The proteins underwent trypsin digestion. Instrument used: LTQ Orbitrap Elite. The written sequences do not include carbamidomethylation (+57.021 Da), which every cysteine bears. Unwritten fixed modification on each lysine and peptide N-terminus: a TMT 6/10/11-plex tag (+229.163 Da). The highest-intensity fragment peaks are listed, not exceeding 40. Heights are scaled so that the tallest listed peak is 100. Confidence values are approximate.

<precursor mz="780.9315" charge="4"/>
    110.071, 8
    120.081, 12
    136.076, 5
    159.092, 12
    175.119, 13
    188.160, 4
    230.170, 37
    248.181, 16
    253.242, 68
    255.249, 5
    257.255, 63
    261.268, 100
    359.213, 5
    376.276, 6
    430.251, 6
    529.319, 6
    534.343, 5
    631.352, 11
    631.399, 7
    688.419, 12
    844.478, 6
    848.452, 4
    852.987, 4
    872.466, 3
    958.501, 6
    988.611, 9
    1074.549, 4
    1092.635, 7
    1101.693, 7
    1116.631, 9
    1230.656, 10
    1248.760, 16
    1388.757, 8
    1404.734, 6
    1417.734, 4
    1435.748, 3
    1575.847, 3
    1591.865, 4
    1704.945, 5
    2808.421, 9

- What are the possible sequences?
  #1 EAVKDDNWLNNDFIKTVQQR (99%)

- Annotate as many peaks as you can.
  230.170 tag ion, 1248.760 y8, 175.119 y1, 159.092 W immonium, 120.081 F immonium, 631.352 y5, 1116.631 b6, 988.611 y6, 1101.693 y7, 430.251 b2, 844.478 y12-NH3 2+, 529.319 b3, 359.213 b1, 1704.945 y12, 1591.865 y11, 852.987 y12 2+

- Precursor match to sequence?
  Taking 780.9316 as the calculated m/z, the error equals -0.1 ppm.